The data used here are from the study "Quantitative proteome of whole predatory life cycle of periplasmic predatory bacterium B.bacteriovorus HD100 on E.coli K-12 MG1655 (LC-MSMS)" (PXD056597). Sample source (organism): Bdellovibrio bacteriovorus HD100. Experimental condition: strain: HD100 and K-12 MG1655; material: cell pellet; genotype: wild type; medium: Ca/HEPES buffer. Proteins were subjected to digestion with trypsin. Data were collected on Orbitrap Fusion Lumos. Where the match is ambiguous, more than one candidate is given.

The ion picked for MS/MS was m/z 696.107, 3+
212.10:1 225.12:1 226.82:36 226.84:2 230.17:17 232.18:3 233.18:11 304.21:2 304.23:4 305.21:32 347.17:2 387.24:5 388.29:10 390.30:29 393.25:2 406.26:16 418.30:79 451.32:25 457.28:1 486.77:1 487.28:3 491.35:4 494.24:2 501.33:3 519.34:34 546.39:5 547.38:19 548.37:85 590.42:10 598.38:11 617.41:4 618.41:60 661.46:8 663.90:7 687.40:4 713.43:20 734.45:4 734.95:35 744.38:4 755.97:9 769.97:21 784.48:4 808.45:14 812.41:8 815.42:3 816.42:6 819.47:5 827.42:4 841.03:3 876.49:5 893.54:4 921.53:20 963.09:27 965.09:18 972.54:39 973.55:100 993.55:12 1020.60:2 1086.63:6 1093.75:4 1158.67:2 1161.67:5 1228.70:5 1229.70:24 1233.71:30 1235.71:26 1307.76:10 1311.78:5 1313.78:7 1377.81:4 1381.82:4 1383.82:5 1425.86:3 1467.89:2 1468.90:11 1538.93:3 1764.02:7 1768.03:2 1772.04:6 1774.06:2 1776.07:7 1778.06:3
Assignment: [TMTpro]-TLVPYDK[TMTpro]IPK[TMTpro] - 0.99
Modifications: a TMTpro tag on the N-terminus, a TMTpro tag on K7 and a TMTpro tag on K10
Theoretical neutral mass: 2085.3019 Da
Backbone bonds with an ion: 7 of 9
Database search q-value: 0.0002
Source protein: Penicillin-binding protein 1A (mrcA, Q6MRC8)
Position in protein: 72-81
Neutral mass: 2085.299 Da
Labelled peaks: 305.21 (cleaved tag) | 406.26 (b(1)) | 451.32 (y(1)) | 491.35 (a(2)) | 501.33 (b(2)-H2O) | 519.34 (b(2)) | 547.38 (y(4)^2+) | 548.37 (y(2)) | 590.42 (a(3)) | 618.41 (b(3)) | 661.46 (y(3)) | 713.43 (b(7)^2+) | 734.95 (y(7)^2+) | 769.97 (b(8)^2+) | 784.48 (y(8)^2+) | 808.45 (internal PYDK[TMTpro]) | 841.03 (y(9)^2+) | 921.53 (internal PYDK[TMTpro]I) | 993.55 (b(6)) | 1093.75 (y(4)) | 1425.86 (b(7)) | 1468.90 (y(7)) | 1538.93 (b(8))